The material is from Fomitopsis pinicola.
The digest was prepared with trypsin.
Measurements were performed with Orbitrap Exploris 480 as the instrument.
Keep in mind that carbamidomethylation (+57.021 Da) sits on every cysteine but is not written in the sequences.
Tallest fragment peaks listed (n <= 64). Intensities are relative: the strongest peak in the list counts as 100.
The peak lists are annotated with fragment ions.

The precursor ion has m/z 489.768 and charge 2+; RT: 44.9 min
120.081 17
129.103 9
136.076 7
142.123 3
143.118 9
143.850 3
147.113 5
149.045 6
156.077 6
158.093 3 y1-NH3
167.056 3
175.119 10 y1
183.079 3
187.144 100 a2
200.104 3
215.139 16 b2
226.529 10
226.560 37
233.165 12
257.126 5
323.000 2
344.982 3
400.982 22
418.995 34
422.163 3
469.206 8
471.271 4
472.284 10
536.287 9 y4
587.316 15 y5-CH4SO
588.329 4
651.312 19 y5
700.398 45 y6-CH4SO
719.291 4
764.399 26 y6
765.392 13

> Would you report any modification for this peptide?
Yes. On the peptide: oxidation on M6.

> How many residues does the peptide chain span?
It has 8 residues.

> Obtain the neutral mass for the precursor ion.
Neutral mass: 977.521 Da; formula: (m/z − 1.00728) × 2.

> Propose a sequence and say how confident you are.
* TIIDLM[Oxidation]TR [98%]

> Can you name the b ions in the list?
b2.